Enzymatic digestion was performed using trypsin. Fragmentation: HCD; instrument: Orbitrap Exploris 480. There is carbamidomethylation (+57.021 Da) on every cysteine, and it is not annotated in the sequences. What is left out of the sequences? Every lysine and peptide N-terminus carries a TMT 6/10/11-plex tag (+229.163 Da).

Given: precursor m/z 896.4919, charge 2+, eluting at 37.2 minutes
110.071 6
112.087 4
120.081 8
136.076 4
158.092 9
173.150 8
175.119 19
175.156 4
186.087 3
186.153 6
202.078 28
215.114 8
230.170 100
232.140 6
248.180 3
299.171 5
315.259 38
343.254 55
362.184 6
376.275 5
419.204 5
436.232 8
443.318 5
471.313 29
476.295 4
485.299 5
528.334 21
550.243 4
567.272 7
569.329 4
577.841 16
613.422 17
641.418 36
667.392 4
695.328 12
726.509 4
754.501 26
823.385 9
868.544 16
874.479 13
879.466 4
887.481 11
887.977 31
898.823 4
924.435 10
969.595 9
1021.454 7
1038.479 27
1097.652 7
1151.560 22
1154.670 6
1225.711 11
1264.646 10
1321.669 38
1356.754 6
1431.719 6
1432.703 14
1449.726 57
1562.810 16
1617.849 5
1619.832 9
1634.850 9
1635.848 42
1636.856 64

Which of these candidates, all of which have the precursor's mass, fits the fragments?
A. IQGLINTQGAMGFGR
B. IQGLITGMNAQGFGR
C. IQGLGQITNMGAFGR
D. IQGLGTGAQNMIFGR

The answer is A. b and y ions matched: 24 for A, 15 for B, 12 for C and 11 for D.

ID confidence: 99%
Peak labels: y1 at 175.119 | y2 at 232.140 | y4 at 436.232 | y5 at 567.272 | y7 at 695.328 | y8 at 823.385 | y9 at 924.435 | y10 at 1038.479 | y11 at 1151.560 | y12 at 1264.646 | y13 at 1321.669 | y14 at 1449.726 | b1 at 343.254 | b2 at 471.313 | b3 at 528.334 | b4 at 641.418 | b5 at 754.501 | b6 at 868.544 | b7 at 969.595 | b8 at 1097.652 | b9 at 1154.670 | b10 at 1225.711 | b11 at 1356.754 | b14 at 1617.849 | y1-NH3 at 158.092 | y2-NH3 at 215.114 | y3-NH3 at 362.184 | y4-NH3 at 419.204 | y5-NH3 at 550.243 | y10-NH3 at 1021.454 | y14-H2O at 1431.719 | y14-NH3 at 1432.703 | a1 at 315.259 | a2 at 443.318 | a4 at 613.422 | a5 at 726.509 | p-H2O 2+ at 887.481 | p-NH3 2+ at 887.977 | internal-QG at 186.087 | internal-QGL at 299.171 | imm. R-NH3 at 112.087 | imm. F at 120.081 | cleaved tag at 230.170